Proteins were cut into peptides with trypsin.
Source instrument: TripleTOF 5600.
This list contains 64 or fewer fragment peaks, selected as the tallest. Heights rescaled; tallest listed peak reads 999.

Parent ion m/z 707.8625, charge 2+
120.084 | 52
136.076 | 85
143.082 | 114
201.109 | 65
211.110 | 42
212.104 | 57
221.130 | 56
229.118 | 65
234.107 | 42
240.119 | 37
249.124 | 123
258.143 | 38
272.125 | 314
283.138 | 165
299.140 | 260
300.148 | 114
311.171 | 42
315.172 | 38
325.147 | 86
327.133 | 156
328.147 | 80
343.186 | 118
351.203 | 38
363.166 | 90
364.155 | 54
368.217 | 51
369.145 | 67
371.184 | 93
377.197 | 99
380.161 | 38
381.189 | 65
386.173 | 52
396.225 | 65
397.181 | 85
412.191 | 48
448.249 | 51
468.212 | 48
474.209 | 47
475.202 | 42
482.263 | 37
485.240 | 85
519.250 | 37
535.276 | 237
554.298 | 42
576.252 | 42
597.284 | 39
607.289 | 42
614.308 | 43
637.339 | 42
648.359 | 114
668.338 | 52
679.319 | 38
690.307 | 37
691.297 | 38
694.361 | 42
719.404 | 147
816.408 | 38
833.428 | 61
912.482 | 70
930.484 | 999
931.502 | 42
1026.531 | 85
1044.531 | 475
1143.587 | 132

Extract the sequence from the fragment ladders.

The uncharged mass of the precursor at m/z 707.8625 (2+) is 1413.710 Da.

y ladder as read from the C-terminus, with water plus a proton (19.018) as the base:
y 377.197: +358.179 = residues not identified by this step
y 535.276: +158.079 = a gap that fits A + S, or G + T (order open)
y 648.359: +113.083 = L/I
y 719.404: +71.045 = A
y 833.428: +114.024 = N
y 930.484: +97.056 = P
y 1044.531: +114.047 = N
y 1143.587: +99.056 = V
From the final y ion to the whole peptide (MH+): 271.13 = a gap that fits D + R (order open)

b series, read from the N-terminus, starting from a proton (1.007):
b2 143.082: +142.075 = maybe A + A
b3 272.125: +129.043 = E
b5 485.240: +213.115 = a gap that fits G + R, or N + V (order open)

Result: (142.075 Da)EVNPNAL(158.079 Da)(358.179 Da), incomplete where a mass is shown. Any L could be I.

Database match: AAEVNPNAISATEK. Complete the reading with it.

AA weighs 142.074, for the gap of 142.075.
SA weighs 158.069, for the gap of 158.079.
TEK weighs 358.185, for the gap of 358.179.
The whole peptide comes to 1413.710 Da, against 1413.710 measured.

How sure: high, 99%
Peaks accounted for: 930.484: y(9)+ | 1044.531: y(10)+ | 272.125: b(3)+ | 535.276: y(5)+ | 283.138: int PNA | 719.404: y(7)+ | 1143.587: y(11)+ | 648.359: y(6)+ | 143.082: b(2)+ | 377.197: y(3)+ | 485.240: b(5)+ | 397.181: int NPNA | 1026.531: y(10)-H2O+ | 912.482: y(9)-H2O+ | 229.118: int EV | 396.225: int PNAI | 833.428: y(8)+ | 212.104: int NP | 468.212: b(5)-NH3+ | 311.171: int VNP | 816.408: y(8)-NH3+ | 258.143: y(2)-H2O+